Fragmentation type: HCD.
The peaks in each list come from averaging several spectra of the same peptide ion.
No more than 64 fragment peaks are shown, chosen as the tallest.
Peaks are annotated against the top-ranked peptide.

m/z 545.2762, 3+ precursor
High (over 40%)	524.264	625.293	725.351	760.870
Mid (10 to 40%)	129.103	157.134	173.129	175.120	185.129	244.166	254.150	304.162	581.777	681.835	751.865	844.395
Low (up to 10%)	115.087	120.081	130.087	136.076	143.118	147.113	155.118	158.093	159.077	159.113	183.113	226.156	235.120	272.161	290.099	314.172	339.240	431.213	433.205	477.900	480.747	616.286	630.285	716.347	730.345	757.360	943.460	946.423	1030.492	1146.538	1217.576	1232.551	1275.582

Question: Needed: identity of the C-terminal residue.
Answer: That is arginine (R).

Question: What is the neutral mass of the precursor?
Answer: It is 1632.807 Da, since (m/z − 1.00728) × 3 gives that value.

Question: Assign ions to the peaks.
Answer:
- y13++, 725.351
- y14++, 760.870
- y11++, 625.293
- y9++, 524.264
- a2, 157.134
- b2, 185.129
- y2, 304.162
- y1, 175.120
- y12++, 681.835
- y10++, 581.777
- y7-NH3, 844.395
- a3, 244.166
- b3-H2O, 254.150
- y14-H2O++, 751.865
- b3, 272.161
- y13-H2O++, 716.347
- y11-NH3, 1232.551
- y11-H2O++, 616.286
- AS internal, 159.077
- y7++, 431.213
- y8++, 480.747
- y6-NH3, 757.360
- y9-NH3, 1030.492
- y1-NH3, 158.093
- SDS internal, 290.099
- y3, 433.205
- y8-NH3, 943.460

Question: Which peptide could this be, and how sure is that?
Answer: {"IASLSDSVSNAREER": "99%"}